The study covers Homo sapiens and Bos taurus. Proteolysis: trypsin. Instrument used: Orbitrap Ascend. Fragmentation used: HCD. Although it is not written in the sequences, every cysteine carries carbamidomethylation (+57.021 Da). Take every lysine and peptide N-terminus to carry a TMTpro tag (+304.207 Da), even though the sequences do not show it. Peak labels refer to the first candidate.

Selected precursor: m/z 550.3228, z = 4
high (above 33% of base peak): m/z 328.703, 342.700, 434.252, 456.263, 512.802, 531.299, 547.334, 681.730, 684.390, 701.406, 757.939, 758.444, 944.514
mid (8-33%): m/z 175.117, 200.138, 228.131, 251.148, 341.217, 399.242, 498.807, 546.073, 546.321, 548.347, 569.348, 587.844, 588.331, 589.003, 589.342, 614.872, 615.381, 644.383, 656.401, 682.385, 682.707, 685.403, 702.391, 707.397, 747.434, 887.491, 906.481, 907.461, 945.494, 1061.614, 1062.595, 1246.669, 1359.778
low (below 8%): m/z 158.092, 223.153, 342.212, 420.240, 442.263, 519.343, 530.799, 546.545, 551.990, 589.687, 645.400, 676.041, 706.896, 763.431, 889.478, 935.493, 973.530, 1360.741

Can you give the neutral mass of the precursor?
Taking the proton mass 1.00728 off the m/z and then multiplying by 4 gives 2197.262 Da.

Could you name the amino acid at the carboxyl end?
Arginine, symbol R.

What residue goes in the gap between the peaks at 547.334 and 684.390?
The match is histidine (H): gap 137.056, residue mass 137.059.

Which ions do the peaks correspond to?
y1 = 175.12 | y6++ = 531.30 | y7++ = 587.84 | y8++ = 644.38 | y9++ = 701.41 | y10++ = 757.94 | y12+++ = 589.00 | b1 = 434.25 | b2 = 547.33 | b3 = 684.39 | b3++ = 342.70 | b4++ = 399.24 | b5++ = 456.26 | b6++ = 512.80 | b7++ = 569.35 | y1-NH3 = 158.09 | a2 = 519.34 | a3 = 656.40 | parent-NH3++++ = 546.07 | internal IN-CO = 200.14 | internal LH-CO = 223.15 | internal IN = 228.13 | internal LH = 251.15 | internal INL = 341.22 | parent-NH3++++ iso1 = 546.32 | y12+++ iso1 = 589.34 | y10++ iso1 = 758.44

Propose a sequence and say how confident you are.
ELHINLIPNKQDR
Probability correct: 99%

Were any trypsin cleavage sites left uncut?
1; cleavage was missed after K10.